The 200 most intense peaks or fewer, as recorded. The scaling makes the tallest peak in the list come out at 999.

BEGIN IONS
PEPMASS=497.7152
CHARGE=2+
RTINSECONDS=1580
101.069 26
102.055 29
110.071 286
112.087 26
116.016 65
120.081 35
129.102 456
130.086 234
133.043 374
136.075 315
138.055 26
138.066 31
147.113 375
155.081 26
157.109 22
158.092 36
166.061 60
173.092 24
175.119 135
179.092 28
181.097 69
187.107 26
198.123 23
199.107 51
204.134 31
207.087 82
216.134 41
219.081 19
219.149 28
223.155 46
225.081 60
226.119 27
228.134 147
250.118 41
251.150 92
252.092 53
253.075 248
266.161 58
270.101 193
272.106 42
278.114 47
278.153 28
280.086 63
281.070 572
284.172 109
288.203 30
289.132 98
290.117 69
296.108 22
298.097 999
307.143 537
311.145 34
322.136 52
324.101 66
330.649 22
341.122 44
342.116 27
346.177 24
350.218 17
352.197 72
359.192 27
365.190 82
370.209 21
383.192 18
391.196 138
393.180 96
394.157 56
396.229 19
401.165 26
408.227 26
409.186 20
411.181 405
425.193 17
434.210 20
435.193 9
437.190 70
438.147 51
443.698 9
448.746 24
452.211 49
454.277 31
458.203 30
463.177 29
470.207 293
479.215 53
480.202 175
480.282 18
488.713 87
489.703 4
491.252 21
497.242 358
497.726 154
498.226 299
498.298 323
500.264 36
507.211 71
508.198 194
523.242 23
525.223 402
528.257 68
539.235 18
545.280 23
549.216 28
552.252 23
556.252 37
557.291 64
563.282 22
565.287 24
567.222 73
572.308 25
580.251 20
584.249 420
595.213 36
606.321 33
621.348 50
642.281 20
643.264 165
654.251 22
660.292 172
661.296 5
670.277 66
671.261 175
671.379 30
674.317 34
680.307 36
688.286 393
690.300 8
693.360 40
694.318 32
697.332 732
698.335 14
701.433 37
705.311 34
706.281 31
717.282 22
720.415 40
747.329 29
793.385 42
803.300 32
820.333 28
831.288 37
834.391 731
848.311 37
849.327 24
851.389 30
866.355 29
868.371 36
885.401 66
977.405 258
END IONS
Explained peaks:
147.11 y1 +K
307.14 y2 +C[+57.0215]
470.21 y3 +Y
584.25 y4 +N
697.33 y5 +L
834.39 y6 +H
298.10 b2 +C[+57.0215]H
411.18 b3 +L
525.22 b4 +N
688.29 b5 +Y
848.31 b6 +C[+57.0215]
129.10 y1-18
130.09 y1-17
289.13 y2-18
290.12 y2-17
567.22 y4-17
680.31 y5-17
409.19 y6-17^2
280.09 b2-18
507.21 b4-18
508.20 b4-17
670.28 b5-18
671.26 b5-17
831.29 b6-17
133.04 a1
270.10 a2
660.29 a5
488.71 p-18^2
223.16 internal HL-28
228.13 internal LN
250.12 internal NY-28
251.15 internal HL
278.11 internal NY
296.11 internal YC[+57.0215]-28
324.10 internal YC[+57.0215]
365.19 internal HLN
391.20 internal LNY
438.15 internal NYC[+57.0215]
528.26 internal HLNY
110.07 H immonium
136.08 Y immonium
661.30 a5+i
698.34 y5+i
Peptide: C[+57.0215]HLNYC[+57.0215]K [confident]
Modified residues: carbamidomethylation on C1 and carbamidomethylation on C6; Calculated monoisotopic mass: 993.4161 Da; Precursor error: -0.2 ppm; Matched intensity: 60%; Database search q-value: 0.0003; Protein: Cytosol aminopeptidase (g.23098, A0A1B6G7K8); Precursor neutral mass: 993.416 Da; Order not fixed by the main ion series: none

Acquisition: Experimental condition: organism: Cuerna striata; material: spermatostyles (pooled from several males); extract: SDS-PAGE gel slice, in-gel tryptic digest; fraction: gel slice 4. Peptides were produced with trypsin as the protease. Instrument of acquisition: Orbitrap Fusion Lumos.